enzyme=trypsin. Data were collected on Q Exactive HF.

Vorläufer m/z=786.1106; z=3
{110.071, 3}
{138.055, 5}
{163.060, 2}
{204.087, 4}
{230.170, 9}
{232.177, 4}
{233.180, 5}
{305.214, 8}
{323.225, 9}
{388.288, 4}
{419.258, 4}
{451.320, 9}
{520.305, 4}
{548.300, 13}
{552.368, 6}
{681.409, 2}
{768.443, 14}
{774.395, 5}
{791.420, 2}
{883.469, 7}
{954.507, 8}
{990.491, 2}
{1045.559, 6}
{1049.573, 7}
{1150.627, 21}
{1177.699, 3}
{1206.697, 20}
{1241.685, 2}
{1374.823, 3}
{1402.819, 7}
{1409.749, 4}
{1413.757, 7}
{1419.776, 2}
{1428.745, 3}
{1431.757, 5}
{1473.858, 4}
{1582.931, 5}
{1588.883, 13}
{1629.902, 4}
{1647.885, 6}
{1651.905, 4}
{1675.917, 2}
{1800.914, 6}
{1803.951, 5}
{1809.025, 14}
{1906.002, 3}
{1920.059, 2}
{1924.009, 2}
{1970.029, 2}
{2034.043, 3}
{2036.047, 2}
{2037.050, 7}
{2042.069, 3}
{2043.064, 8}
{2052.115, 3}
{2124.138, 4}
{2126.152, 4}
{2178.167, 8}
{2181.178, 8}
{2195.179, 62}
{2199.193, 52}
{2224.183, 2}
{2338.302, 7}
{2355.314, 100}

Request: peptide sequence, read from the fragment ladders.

The precursor's neutral mass is 2355.310 Da, given m/z 786.1106 and charge 3+.

y series from the C-terminal end, starting value H2O + H+ (19.018):
y1 451.320: +432.302 = K(+304.21)
y2 552.368: +101.048 = T
y3 681.409: +129.041 = E
y4 768.443: +87.034 = S
y5 883.469: +115.026 = D
y6 954.507: +71.038 = A
y8 1150.627: +196.120 = a gap that could be P + V
y9 1582.931: +432.304 = K(+304.21)
y11 1809.025: +226.094 = a gap that could be E + P
End of the y ladder to MH+: 547.29 = a gap that could be D + Q, or E + N, or G + W, after taking off the terminal +304.21

b series, reading in from the N-terminus, initial value a proton (1.007):
b1 419.258: +418.251 = N with the terminal +304.21
b2 548.300: +129.042 = E
b4 774.395: +226.095 = a gap that could be E + P
b5 1206.697: +432.302 = K(+304.21)
b7 1402.819: +196.122 = a gap that could be P + V
b8 1473.858: +71.039 = A
b9 1588.883: +115.025 = D
b10 1675.917: +87.034 = S
b12 1906.002: +230.085 = a gap that could be E + T
Step from the final b ion to the whole peptide (MH+ - H2O): 432.30 = K(+304.21)

Combined: [TMTpro]-NE[gap 226.095]K[TMTpro][gap 196.122]ADSETK[TMTpro]. These steps give only the mass of each gap.

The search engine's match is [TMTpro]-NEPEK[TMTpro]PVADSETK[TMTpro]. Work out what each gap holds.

Gap 226.095 -> PE (226.095)
Gap 196.122 -> PV (196.121)
The peptide's calculated mass is 2355.310 Da.

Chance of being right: 0.99
Peak annotations: 305.214 tag ion, 419.258 b1, 451.320 y1, 520.305 a2, 548.300 b2, 552.368 y2, 681.409 y3, 768.443 y4, 774.395 b4, 883.469 y5, 954.507 y6, 1150.627 y8, 1206.697 b5, 1374.823 a7, 1402.819 b7, 1473.858 b8, 1582.931 y9, 1588.883 b9, 1675.917 b10, 1809.025 y11, 1906.002 b12, 1920.059 y12-18